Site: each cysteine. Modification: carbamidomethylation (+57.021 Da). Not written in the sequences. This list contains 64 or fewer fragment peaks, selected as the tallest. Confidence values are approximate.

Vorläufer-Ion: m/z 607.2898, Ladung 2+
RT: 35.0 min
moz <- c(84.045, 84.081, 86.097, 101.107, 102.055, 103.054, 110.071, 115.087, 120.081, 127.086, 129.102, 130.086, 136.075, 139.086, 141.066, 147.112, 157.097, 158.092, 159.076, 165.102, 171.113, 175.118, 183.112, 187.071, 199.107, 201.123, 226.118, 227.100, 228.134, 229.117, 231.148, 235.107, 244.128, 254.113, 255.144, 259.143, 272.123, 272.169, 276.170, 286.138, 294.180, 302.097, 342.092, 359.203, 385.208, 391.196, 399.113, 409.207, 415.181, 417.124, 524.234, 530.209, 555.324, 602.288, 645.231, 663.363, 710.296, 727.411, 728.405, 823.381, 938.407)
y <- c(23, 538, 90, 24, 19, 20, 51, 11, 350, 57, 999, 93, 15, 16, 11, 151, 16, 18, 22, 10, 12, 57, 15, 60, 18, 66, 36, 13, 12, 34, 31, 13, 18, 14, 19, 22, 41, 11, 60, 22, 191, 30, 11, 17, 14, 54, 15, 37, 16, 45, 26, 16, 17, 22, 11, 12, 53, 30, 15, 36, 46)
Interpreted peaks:
m/z 147.11: y1 +K
m/z 294.18: y2 +F
m/z 409.21: y3 +D
m/z 524.23: y4 +D
m/z 710.30: y6 +GE
m/z 823.38: y7 +L
m/z 938.41: y8 +D
m/z 276.17: b2 +FK
m/z 391.20: b3 +D
m/z 129.10: y1-H2O
m/z 130.09: y1-NH3
m/z 259.14: b2-NH3
m/z 286.14: int. DLG
m/z 302.10: int. GED
m/z 415.18: int. DLGE
m/z 417.12: int. GEDD
m/z 84.05: imm(E-H2O)
m/z 84.08: imm(K-NH3)
m/z 86.10: imm(L/I)
m/z 101.11: imm(K)
m/z 102.06: imm(E)
m/z 120.08: imm(F)
Leading candidate: FKDLGEDDFK
Probability: 99%
Elemental formula: C55H80N12O19 | Calculated monoisotopic mass: 1212.5663 Da | Share of listed intensity explained: 77% | Protein: Albumin (ALB, A0A6I9IHM8)

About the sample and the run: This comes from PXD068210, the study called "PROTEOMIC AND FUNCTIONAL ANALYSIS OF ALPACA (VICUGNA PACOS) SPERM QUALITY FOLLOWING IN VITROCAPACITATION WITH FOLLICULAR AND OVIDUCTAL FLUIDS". Origin (species): Vicugna pacos. Fluids centrifuged and filtered; 20 µg protein run into 10% SDS-PAGE, Coomassie stained, lane excised, reduced, alkylated, trypsin in-gel digested, Zip-Tip C18 desalted; nanoLC (EASY-nLC 1000) on Q Exactive, data-dependent MS/MS. Conditions of this sample: material: follicular fluid; time: preovulatory (7-9 mm follicles). The protein sample was treated with trypsin for digestion. Spectra were acquired by HCD fragmentation; the instrument was Q Exactive.